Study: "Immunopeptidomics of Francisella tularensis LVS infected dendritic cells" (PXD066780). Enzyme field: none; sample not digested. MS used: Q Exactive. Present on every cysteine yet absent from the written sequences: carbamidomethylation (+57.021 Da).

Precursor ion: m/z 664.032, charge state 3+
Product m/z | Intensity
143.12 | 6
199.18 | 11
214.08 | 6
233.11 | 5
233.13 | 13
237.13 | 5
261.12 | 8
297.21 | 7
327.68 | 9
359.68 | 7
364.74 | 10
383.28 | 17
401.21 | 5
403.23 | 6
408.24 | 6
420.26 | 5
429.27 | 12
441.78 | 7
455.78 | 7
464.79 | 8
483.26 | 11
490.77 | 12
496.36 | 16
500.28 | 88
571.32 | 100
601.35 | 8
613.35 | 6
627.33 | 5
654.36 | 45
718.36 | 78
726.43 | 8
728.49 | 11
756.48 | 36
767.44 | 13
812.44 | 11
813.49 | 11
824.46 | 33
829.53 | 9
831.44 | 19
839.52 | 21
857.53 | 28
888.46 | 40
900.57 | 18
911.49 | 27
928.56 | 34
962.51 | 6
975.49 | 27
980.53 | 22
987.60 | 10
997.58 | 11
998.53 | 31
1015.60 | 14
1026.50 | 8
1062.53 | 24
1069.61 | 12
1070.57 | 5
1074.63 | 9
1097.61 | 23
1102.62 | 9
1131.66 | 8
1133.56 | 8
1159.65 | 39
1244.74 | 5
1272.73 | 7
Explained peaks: 199.18 a_2, 233.13 internal-PY-CO, 261.12 internal-PY, 297.21 b_5^2, 327.68 y_6-CH4SO^2, 359.68 y_6^2, 383.28 b_3, 403.23 y_3, 420.26 b_7-H2O^2, 429.27 b_7^2, 455.78 b_8-H2O^2, 464.79 b_8^2, 483.26 y_4-NH3, 496.36 b_4, 500.28 y_4, 571.32 y_5, 654.36 y_6-CH4SO, 718.36 y_6, 756.48 b_6, 767.44 y_7-CH4SO, 824.46 y_8-CH4SO, 829.53 a_7, 831.44 y_7, 839.52 b_7-H2O, 857.53 b_7, 888.46 y_8, 900.57 a_8, 911.49 y_9-CH4SO, 928.56 b_8, 975.49 y_9, 987.60 a_9, 997.58 b_9-H2O, 998.53 y_10-CH4SO, 1015.60 b_9, 1062.53 y_10, 1074.63 a_10, 1102.62 b_10, 1131.66 a_11, 1133.56 y_11, 1159.65 b_11, 1244.74 a_12, 1272.73 b_12
Candidate: LIRLPYTASSGLM(+15.99)APREV
Posterior probability: 0.99
Calculated monoisotopic mass: 1989.0717 Da
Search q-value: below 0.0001
Organism: Mus musculus